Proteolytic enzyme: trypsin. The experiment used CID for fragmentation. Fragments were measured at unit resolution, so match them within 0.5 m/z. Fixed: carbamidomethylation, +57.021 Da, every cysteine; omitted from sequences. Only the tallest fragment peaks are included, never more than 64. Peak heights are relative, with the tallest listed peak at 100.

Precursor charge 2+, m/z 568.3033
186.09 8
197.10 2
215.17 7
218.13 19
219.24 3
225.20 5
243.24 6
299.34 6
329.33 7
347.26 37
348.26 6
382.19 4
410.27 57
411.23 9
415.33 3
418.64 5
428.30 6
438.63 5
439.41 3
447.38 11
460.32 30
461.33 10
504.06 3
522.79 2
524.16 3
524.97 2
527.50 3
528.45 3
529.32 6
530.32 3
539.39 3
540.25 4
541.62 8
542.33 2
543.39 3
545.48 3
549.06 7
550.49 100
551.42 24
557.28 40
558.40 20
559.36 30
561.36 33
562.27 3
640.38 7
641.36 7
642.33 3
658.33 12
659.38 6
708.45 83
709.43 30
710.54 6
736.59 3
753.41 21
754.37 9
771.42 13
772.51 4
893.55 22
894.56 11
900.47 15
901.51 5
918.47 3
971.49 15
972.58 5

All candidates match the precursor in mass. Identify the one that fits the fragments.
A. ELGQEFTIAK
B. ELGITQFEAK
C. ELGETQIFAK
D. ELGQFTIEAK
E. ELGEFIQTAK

Option D: ELGQFTIEAK. b and y ions that find a matching peak: 10 for A, 9 for B, 10 for C, 12 for D and 7 for E.

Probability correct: 0.99
Peak identities:
218.13 y(2)+
347.26 y(3)+
460.32 y(4)+
561.36 y(5)+
708.45 y(6)+
893.55 y(8)+
447.38 y(8)++
243.24 b(2)+
428.30 b(4)+
918.47 b(8)+
543.39 y(5)-H2O+
225.20 b(2)-H2O+
410.27 b(4)-H2O+
557.28 b(5)-H2O+
658.33 b(6)-H2O+
771.42 b(7)-H2O+
900.47 b(8)-H2O+
971.49 b(9)-H2O+
215.17 a(2)+
559.36 precursor-H2O++
461.33 y(4)+ 13C
562.27 y(5)+ 13C
709.43 y(6)+ 13C
894.56 y(8)+ 13C